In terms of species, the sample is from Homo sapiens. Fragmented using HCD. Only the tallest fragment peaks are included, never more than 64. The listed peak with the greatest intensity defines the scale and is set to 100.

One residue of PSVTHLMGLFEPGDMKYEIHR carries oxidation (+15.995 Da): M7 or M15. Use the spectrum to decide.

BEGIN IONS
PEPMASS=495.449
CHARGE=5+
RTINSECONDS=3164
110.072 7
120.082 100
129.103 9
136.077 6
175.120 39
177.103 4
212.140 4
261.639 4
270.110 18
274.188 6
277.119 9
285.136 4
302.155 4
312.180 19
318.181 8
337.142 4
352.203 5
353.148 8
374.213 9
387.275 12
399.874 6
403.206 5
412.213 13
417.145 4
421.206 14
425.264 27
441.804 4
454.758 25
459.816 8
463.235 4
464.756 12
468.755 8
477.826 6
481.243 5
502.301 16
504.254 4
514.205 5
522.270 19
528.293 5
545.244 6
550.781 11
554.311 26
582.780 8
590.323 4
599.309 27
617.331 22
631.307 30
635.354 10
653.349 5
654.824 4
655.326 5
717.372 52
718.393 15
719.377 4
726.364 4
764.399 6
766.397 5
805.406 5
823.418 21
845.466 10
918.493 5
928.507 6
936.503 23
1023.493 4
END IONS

The site is M15, and the peptide is written PSVTHLMGLFEPGDM(ox)KYEIHR. The ion evidence from y10++ at 631.307, b8 at 823.418 and b9 at 936.503 matches a modified M15 and not a modification on M7.

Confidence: secure
Fragment assignments: imm. H (110.07), imm. F (120.08), imm. Y (136.08), y1 (175.12), b5++ (261.64), internal PGD (270.11), internal FE (277.12), internal LMG (302.16), y2 (312.18), b6++ (318.18), b8-H2O++ (403.21), b8++ (412.21), internal PGDM(ox) (417.15), y10+++ (421.21), y3 (425.26), b9++ (468.76), b5 (522.27), internal PGDM(ox)K (545.24), y9-CH4SO++ (550.78), y4 (554.31), y9++ (582.78), y10-CH4SO++ (599.31), y10++ (631.31), b6 (635.35), y5 (717.37), b7 (766.40), b8-H2O (805.41), b8 (823.42), y6 (845.47), b9-H2O (918.49), y7-CH4SO (928.51), b9 (936.50)